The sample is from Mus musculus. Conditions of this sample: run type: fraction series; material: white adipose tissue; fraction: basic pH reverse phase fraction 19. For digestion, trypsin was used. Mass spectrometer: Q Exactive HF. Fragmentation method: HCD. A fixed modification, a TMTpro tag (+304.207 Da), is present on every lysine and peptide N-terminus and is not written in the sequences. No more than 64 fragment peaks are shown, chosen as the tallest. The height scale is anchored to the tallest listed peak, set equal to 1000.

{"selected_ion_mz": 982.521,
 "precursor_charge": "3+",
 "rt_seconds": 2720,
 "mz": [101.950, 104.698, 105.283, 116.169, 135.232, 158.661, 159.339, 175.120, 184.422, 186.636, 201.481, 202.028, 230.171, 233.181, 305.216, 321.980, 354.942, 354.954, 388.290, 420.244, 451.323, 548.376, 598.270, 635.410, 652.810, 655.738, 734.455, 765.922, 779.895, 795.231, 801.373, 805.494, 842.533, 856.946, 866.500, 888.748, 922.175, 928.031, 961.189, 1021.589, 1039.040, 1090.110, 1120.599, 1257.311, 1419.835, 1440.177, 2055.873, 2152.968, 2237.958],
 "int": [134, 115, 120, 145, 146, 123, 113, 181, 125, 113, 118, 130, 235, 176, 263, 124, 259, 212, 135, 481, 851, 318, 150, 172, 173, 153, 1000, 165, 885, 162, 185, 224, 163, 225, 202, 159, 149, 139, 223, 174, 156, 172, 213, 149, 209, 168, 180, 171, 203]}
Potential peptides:
- DAEM[Oxidation]PATEKDLAEDAPWK: probable, 90%
Mods: oxidation on M4
Share of listed intensity explained: 33%
Bond coverage: 7 of 17
Protein match: Filamin-A (Flna, Q8BTM8)
Position in protein: 25-42
Species: Mus musculus
Measured neutral mass: 2944.541 Da
Fragment ions: 734.455 = y3, 451.323 = y1, 420.244 = b1, 305.216 = cleaved tag, 856.946 = b10++, 805.494 = y4, 961.189 = precursor-CH4SO+++, 1120.599 = y7, 1090.110 = y14++